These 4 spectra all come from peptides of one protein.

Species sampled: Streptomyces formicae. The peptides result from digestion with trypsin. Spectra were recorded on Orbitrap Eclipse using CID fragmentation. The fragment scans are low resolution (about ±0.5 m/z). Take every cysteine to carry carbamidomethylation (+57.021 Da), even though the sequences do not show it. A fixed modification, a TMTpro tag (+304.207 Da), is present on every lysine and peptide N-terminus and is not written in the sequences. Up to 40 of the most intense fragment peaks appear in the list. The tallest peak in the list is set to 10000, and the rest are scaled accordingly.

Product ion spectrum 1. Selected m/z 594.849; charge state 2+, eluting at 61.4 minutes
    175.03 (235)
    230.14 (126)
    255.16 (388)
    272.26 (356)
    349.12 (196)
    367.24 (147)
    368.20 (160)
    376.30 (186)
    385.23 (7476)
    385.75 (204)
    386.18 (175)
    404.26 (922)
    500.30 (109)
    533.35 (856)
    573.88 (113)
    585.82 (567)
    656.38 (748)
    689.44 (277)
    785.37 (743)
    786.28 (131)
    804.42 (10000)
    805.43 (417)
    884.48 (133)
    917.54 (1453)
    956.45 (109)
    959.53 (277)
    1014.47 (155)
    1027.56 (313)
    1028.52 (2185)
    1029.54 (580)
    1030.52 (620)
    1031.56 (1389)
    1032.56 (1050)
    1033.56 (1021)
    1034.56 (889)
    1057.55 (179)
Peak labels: 175.03 y1 +R, 272.26 y2 +P, 385.23 y3 +L, 656.38 y6 +GVD, 785.37 y7 +E, 404.26 b1 +V, 533.35 b2 +E, 689.44 b4 +GV, 804.42 b5 +D, 917.54 b6 +L, 255.16 y2-NH3, 367.24 y3-H2O, 376.30 a1, 585.82 precursor-H2O^2, 786.28 y7 M+1, 805.43 b5 M+1
Possible sequences:
  VEGVDLPR: 99%

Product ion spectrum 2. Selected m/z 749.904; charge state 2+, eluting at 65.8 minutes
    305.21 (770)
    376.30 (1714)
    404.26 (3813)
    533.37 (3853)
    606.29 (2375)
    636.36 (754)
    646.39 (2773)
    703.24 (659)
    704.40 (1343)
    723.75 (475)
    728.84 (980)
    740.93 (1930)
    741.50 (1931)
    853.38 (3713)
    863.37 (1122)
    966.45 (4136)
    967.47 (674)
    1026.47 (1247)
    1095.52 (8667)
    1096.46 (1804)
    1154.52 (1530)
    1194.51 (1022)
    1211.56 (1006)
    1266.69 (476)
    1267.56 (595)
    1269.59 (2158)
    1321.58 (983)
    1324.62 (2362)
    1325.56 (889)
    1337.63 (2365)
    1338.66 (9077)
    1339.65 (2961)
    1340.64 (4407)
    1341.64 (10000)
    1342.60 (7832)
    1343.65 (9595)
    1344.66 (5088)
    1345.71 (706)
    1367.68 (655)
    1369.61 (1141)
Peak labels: 636.36 y5, 853.38 y7 +GC, 966.45 y8 +I, 1095.52 y9 +E, 404.26 b1 +V, 533.37 b2 +E, 646.39 b3 +I, 703.24 b4 +G, 863.37 b5 +C, 1026.47 b6 +Y, 1154.52 b7 +Q, 1211.56 b8 +G, 1324.62 b9 +L, 1194.51 b8-NH3, 376.30 a1, 740.93 precursor-H2O^2, 967.47 y8 M+1, 1096.46 y9 M+1, 1325.56 b9 M+1
Possible sequences:
  VEIGCYQGLR: 99%

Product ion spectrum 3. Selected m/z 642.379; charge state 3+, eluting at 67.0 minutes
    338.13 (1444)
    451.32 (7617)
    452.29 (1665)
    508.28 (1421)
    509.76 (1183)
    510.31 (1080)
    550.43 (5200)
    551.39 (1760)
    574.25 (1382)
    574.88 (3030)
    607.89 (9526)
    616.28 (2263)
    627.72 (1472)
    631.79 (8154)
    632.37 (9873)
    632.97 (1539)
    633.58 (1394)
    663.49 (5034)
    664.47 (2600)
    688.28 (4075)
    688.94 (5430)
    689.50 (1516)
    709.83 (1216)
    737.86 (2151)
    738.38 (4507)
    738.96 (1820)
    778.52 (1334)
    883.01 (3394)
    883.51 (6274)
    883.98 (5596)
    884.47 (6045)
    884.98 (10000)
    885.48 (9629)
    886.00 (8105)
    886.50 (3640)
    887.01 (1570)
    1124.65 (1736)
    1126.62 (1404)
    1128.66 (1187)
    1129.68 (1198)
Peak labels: 451.32 y1 +K, 550.43 y2 +V, 663.49 y3 +L, 778.52 y4 +D, 508.28 y10^3, 338.13 b3^2 +VRD, 574.25 b7^2, 631.79 b8^2 +D, 688.28 b9^2 +L, 738.38 b10^2 +V, 1129.68 b7-H2O, 509.76 b6^2 or y6-H2O^2, 452.29 y1 M+1, 551.39 y2 M+1, 664.47 y3 M+1
Possible sequences:
  VRDLTEEDLVK: 99%

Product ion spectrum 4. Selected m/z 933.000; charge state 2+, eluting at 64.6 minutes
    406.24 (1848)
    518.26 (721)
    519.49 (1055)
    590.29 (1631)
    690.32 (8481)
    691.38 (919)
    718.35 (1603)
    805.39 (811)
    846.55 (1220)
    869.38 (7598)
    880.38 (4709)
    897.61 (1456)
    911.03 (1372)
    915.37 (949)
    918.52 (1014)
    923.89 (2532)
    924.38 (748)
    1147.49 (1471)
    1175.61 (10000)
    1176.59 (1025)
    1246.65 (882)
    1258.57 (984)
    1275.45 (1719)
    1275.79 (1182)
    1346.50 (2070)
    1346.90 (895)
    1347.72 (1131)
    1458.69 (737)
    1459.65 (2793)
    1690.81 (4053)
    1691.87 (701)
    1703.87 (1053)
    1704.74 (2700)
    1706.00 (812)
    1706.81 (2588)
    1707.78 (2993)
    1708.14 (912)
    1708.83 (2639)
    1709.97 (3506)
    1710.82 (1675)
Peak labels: 518.26 y4, 690.32 y6 +AT, 805.39 y7 +D, 918.52 y8 +L, 1147.49 y10 +QT, 1275.45 y11 +Q, 1346.50 y12 +A, 1459.65 y13 +L, 406.24 b1 +T, 590.29 b3 +LA, 718.35 b4 +Q, 846.55 b5 +Q, 1175.61 b8 +TLD, 1246.65 b9 +A, 1347.72 b10 +T, 1690.81 b13 +EVD, 1258.57 y11-NH3, 1458.69 b11-H2O, 923.89 precursor-H2O^2, 691.38 y6 M+1, 1176.59 b8 M+1, 1691.87 b13 M+1
Possible sequences:
  TLAQQTLDATEVDR: 99%

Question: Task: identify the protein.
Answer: Small ribosomal subunit protein uS13 (rpsM, A0A291QE42).

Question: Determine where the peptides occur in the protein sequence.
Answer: VEGVDLPR (4-11), TLAQQTLDATEVDR (28-41), VRDLTEEDLVK (45-55), VEIGCYQGLR (82-91).

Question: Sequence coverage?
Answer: Coverage by residue: 43 of 126 (34%).